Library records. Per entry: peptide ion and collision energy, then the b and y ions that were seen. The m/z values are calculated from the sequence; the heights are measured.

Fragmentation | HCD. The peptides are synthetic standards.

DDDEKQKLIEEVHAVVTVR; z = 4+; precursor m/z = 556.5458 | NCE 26
175.12 9 y(1)
231.06 22 b(2)
274.19 3 y(2)
322.71 4 y(6)++
346.09 14 b(3)
375.24 17 y(3)
391.24 21 y(7)++
430.19 11 b(7)++
440.77 61 y(8)++
455.60 12 y(12)+++
474.30 55 y(4)
475.13 8 b(4)
486.74 37 b(8)++
498.30 8 y(13)+++
505.29 10 y(9)++
527.26 75 b(13)+++
540.99 9 y(14)+++
543.28 18 b(9)++
550.94 76 b(14)+++
569.81 74 y(10)++
573.37 46 y(5)
583.68 31 y(15)+++
583.96 21 b(15)+++
603.23 4 b(5)
607.80 3 b(10)++
616.98 6 b(16)+++
626.36 100 y(11)++
626.70 24 y(16)+++
644.41 42 y(6)
665.04 65 y(17)+++
672.32 28 b(11)++
682.90 33 y(12)++
703.38 6 y(18)+++
721.85 14 b(12)++
731.28 9 b(6)
746.95 4 y(13)++
781.47 5 y(7)
790.38 17 b(13)++
825.90 6 b(14)++
859.38 12 b(7)

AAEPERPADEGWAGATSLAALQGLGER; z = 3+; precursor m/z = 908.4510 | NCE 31
143.08 19 b(2)
175.12 18 y(1)
272.12 11 b(3)
304.16 8 y(2)
330.18 1 y(6)++
361.18 43 y(3)
386.72 1 y(7)++
474.27 12 y(4)
498.22 1 b(5)
531.29 80 y(5)
562.25 3 b(11)++
654.32 11 b(6)
655.29 23 b(12)++
659.35 55 y(6)
690.81 26 b(13)++
719.32 32 b(14)++
754.84 24 b(15)++
772.43 59 y(7)
805.37 12 b(16)++
822.41 4 b(8)
843.47 83 y(8)
848.88 4 b(17)++
905.42 3 b(18)++
914.51 100 y(9)
937.44 9 b(9)
940.94 6 b(19)++
976.46 3 b(20)++
1027.59 28 y(10)
1066.48 7 b(10)
1114.62 35 y(11)
1123.50 20 b(11)
1215.67 30 y(12)
1226.61 6 y(24)++
1286.71 6 y(13)
1309.58 20 b(12)
1343.73 22 y(14)
1380.62 19 b(13)
1414.76 6 y(15)
1437.64 7 b(14)
1508.68 8 b(15)
1609.72 3 b(16)
1696.76 1 b(17)